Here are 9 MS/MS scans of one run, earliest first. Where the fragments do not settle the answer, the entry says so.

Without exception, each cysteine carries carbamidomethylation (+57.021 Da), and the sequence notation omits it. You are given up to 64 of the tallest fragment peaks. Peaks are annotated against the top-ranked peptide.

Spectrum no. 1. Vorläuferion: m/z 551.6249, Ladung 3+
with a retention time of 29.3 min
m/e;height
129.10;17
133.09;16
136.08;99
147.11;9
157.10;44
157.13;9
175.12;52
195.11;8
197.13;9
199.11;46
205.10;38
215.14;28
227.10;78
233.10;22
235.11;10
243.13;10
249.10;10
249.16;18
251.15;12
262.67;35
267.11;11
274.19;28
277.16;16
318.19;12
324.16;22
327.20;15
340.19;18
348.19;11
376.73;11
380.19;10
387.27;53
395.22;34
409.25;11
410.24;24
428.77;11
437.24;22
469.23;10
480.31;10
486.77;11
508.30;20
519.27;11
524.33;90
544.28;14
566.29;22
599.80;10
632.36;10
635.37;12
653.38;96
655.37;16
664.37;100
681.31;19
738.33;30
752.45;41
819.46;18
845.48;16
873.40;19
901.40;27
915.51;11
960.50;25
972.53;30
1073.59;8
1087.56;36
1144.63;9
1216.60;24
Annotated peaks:
175.12 → y1 +R
274.19 → y2 +V
387.27 → y3 +L
524.33 → y4 +H
262.67 → y4^2
653.38 → y5 +E
752.45 → y6 +V
376.73 → y6^2
915.51 → y7 +Y
972.53 → y8 +G
486.77 → y8^2
195.11 → b2 +PP
324.16 → b3 +E
437.24 → b4 +I
566.29 → b5 +E
635.37 → y5-H2O
318.19 → y5-H2O^2
599.80 → y10-NH3^2
409.25 → a4
199.11 → int(PE-CO)
215.14 → int(EI-CO)
227.10 → int(PE)
243.13 → int(EI)
249.10 → int(EH-H2O)
251.15 → int(HL)
267.11 → int(EH)
340.19 → int(PEI)
380.19 → int(EHL)
469.23 → int(PEIE)
136.08 → immonium Y
Potential peptides:
- PPEIENGYVEHLVR as its M+1 isotope (90%)
Theoretical neutral mass: 1650.8366 Da; Bond coverage: 12 of 13

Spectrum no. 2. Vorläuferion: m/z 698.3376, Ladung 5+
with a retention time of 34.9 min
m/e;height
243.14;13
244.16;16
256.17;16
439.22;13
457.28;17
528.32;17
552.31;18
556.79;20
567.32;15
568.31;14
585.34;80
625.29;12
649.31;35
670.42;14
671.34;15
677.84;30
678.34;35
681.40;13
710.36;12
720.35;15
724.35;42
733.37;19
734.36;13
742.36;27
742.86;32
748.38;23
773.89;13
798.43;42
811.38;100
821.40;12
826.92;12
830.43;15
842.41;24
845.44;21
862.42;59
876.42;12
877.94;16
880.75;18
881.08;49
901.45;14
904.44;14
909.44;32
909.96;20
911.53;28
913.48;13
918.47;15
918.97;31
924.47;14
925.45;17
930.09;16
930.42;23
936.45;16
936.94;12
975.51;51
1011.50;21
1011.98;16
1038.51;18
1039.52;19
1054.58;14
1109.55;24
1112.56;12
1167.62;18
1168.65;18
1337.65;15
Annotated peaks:
649.31 → y5
748.38 → y6 +V
862.42 → y7 +N
975.51 → y8 +L
1112.56 → y9 +H
556.79 → y9^2
677.84 → y12^2 +GGQ
742.36 → y13^2 +E
842.41 → y15^2 +SI
457.28 → b4
528.32 → b5 +A
585.34 → b6 +G
798.43 → y7-CH4SO
1337.65 → y12-NH3
710.36 → y13-CH4SO^2
733.37 → y13-H2O^2
567.32 → b6-H2O
568.31 → b6-NH3
681.40 → b7-NH3
678.34 → y12^2+i
742.86 → y13^2+i
Potential peptides:
- KTNLAGLMDGYFHHESSIEGGQHLNVNVM[Oxidation]NR as its M+3 isotope (85%)
Theoretical neutral mass: 3483.6412 Da; Bond coverage: 11 of 30

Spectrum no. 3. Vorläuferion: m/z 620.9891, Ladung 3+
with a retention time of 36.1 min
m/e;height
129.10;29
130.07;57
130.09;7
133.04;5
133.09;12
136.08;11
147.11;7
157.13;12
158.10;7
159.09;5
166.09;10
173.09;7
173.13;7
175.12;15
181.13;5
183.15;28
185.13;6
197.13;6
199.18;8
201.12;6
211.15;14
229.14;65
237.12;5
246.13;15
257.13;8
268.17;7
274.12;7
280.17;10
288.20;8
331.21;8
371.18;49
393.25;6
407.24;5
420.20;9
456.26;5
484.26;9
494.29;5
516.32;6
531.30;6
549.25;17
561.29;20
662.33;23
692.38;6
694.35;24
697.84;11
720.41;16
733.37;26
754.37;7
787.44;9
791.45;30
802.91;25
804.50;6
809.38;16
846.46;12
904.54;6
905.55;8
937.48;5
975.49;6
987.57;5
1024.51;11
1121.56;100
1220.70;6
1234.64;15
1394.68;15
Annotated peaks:
175.12 → y1 +R
420.20 → y3 +NM
549.25 → y4 +E
662.33 → y5 +I
733.37 → y6 +A
846.46 → y7 +L
975.49 → y8 +E
185.13 → b2 +AL
157.13 → a2
Potential peptides:
- ALVEANGDIELAIENMR as its M+3 isotope (85%)
Theoretical neutral mass: 1856.9302 Da; Bond coverage: 8 of 16

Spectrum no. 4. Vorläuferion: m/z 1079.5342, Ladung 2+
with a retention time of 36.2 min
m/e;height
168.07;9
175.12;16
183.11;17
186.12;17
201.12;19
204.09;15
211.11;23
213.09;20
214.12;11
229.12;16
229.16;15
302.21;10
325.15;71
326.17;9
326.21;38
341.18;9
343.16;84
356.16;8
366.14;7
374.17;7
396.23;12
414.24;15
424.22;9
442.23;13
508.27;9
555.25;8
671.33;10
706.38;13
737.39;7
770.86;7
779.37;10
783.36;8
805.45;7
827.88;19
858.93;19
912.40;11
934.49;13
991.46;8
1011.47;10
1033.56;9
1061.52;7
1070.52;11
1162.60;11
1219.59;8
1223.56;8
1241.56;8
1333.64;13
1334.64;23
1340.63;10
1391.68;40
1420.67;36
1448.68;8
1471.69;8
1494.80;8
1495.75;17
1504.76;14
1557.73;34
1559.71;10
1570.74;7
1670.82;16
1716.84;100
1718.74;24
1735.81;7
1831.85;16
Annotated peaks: no ion series assigned
Potential peptides: no confident match

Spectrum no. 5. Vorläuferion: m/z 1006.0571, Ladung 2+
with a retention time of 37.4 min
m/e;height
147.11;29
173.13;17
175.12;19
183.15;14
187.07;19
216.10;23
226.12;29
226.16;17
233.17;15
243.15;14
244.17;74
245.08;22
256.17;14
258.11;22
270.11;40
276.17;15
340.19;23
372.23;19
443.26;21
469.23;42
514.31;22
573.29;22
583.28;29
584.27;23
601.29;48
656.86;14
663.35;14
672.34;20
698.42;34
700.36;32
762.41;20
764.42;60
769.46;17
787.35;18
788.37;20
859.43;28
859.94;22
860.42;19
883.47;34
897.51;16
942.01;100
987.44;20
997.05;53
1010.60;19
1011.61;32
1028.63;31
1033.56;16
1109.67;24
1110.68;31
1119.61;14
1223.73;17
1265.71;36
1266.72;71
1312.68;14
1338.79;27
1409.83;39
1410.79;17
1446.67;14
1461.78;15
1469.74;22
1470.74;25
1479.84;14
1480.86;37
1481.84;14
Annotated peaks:
147.11 → y1 +K
244.17 → y2 +P
372.23 → y4 +GA
443.26 → y5 +A
514.31 → y6 +A
698.42 → y8 +AI
769.46 → y9 +A
897.51 → y10 +Q
1010.60 → y11 +L
1109.67 → y12 +V
1479.84 → y16
187.07 → b2 +DA
601.29 → b6
672.34 → b7 +A
787.35 → b8 +D
883.47 → b19^2
226.16 → y2-H2O
270.11 → b3-H2O
583.28 → b6-H2O
584.27 → b6-NH3
226.12 → int(GAP)
256.17 → int(AAI)
258.11 → int(AAD)
1011.61 → y11+i
1110.68 → y12+i
Potential peptides:
- DATNKAADIVLQAAIAAGAPK as its M+2 isotope (99%)
Theoretical neutral mass: 2008.0953 Da; Bond coverage: 15 of 20

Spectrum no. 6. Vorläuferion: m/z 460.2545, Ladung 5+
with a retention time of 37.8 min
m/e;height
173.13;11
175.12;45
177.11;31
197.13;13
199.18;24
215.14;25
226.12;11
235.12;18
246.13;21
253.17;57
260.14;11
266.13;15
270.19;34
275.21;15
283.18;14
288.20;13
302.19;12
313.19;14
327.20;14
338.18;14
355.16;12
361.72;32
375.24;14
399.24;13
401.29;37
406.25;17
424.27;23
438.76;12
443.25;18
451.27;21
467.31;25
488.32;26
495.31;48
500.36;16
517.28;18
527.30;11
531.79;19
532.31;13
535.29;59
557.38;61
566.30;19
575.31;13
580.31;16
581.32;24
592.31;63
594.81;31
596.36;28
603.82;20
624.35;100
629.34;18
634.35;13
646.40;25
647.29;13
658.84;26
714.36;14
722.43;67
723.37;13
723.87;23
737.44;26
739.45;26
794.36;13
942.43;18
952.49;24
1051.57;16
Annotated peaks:
275.21 → y2 +KK
406.25 → y3 +M
535.29 → y4 +E
634.35 → y5 +V
952.49 → y8 +GNF
1051.57 → y9 +V
594.81 → y10^2 +H
658.84 → y12^2 +GA
723.37 → y13^2 +E
270.19 → b2 +LR
424.27 → b4 +PG
495.31 → b5 +A
624.35 → b6 +E
737.44 → b7 +L
517.28 → y4-H2O
714.36 → y13-H2O^2
253.17 → b2-NH3
175.12 → b3-H2O^2
467.31 → a5
596.36 → a6
226.12 → int(PGA)
266.13 → int(GAH)
355.16 → int(PGAE)
Potential peptides:
- LRPGAELLEGAHVGNFVEMKK as its M+2 isotope (99%)
Theoretical neutral mass: 2294.2205 Da; Bond coverage: 14 of 20

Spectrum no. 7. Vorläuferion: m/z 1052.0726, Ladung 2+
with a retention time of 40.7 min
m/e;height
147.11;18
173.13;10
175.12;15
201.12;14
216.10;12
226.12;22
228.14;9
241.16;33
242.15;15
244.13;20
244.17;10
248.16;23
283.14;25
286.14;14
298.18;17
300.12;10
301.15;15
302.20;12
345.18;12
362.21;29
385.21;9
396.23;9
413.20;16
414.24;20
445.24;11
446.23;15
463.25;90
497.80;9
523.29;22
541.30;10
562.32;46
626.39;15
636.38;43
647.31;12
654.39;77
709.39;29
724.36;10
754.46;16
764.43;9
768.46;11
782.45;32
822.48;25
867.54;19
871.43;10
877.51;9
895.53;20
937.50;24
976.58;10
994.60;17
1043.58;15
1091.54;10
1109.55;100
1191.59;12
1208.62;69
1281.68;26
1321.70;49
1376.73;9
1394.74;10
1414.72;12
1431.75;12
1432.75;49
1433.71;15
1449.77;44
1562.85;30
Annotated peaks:
147.11 → y1 +K
248.16 → y2 +T
362.21 → y3 +N
463.25 → y4 +T
562.32 → y5 +V
709.39 → y6 +F
822.48 → y7 +L
937.50 → y8 +D
1109.55 → y10 +GD
1208.62 → y11 +V
1321.70 → y12 +L
1449.77 → y13 +Q
1562.85 → y14 +I
241.16 → b2 +[Formyl]-VL
298.18 → b3 +G
413.20 → b4 +D
541.30 → b5 +K
654.39 → b6 +I
782.45 → b7 +Q
895.53 → b8 +L
994.60 → b9 +V
497.80 → b9^2
1281.68 → b12 +GDD
345.18 → y3-NH3
445.24 → y4-H2O
446.23 → y4-NH3
1091.54 → y10-H2O
1191.59 → y11-NH3
1431.75 → y13-H2O
1432.75 → y13-NH3
523.29 → b5-H2O
636.38 → b6-H2O
764.43 → b7-H2O
976.58 → b9-H2O
385.21 → a4
626.39 → a6
173.13 → int(VT-CO)
201.12 → int(VT)
216.10 → int(TN)
242.15 → int(IQ)
244.13 → int(DK)
286.14 → int(LGD)
301.15 → int(GDK)
Potential peptides:
- [Formyl]-VLGDKIQLVGDDLFVTNTK (90%)
Theoretical neutral mass: 2102.1259 Da; Precursor error: +2.2 ppm; Bond coverage: 16 of 18

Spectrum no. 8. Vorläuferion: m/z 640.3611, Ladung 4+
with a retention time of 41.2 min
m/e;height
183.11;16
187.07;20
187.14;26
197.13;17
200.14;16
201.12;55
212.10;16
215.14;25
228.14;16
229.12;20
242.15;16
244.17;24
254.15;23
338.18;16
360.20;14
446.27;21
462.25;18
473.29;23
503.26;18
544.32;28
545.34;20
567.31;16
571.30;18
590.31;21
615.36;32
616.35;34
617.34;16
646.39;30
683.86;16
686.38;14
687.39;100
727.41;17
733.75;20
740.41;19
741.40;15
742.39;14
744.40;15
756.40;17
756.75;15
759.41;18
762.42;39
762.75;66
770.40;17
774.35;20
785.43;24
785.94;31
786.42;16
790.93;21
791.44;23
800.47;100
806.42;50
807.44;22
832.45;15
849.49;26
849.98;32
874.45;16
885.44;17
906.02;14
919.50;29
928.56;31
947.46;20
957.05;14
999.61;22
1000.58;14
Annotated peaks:
503.26 → y4
616.35 → y5 +I
687.39 → y6 +A
800.47 → y7 +I
928.56 → y8 +K
999.61 → y9 +A
785.43 → y14^2
849.49 → y15^2 +K
906.02 → y16^2 +I
762.42 → y21^3
741.40 → y13-NH3^2
254.15 → b3-H2O
770.40 → b15-H2O^2
806.42 → b16-NH3^2
244.17 → a3
762.75 → y21^3+i
785.94 → y14^2+i
849.98 → y15^2+i
Potential peptides:
- ASLSGTQTIKAELEQAKIAIEQAR as its M+2 isotope (90%)
Theoretical neutral mass: 2555.3919 Da; Bond coverage: 10 of 23

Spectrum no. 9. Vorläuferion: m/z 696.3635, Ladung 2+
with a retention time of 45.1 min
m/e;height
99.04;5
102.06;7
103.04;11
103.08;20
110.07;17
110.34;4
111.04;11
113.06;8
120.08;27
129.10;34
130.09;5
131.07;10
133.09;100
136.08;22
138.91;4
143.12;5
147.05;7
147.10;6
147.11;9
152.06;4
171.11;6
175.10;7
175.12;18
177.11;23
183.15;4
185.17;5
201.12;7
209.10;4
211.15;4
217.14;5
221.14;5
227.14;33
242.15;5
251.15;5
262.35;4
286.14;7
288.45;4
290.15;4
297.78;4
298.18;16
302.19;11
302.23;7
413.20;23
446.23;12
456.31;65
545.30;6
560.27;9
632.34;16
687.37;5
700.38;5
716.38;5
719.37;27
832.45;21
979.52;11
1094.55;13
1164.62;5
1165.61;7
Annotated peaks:
175.12 → y1 +R
290.15 → y2 +D
446.23 → y4 +GV
545.30 → y5 +V
632.34 → y6 +S
719.37 → y7 +S
832.45 → y8 +L
979.52 → y9 +F
1094.55 → y10 +D
227.14 → b2 +[Formyl]-VV
298.18 → b3 +A
413.20 → b4 +D
560.27 → b5 +F
286.14 → int(VAD)
120.08 → immonium F
Potential peptides:
- [Formyl]-VVADFLSSVGVDR (90%)
Theoretical neutral mass: 1390.7092 Da; Precursor error: +2.3 ppm; Bond coverage: 10 of 12

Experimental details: Proteolysis: trypsin. Note that the data were acquired on Q Exactive HF with HCD fragmentation.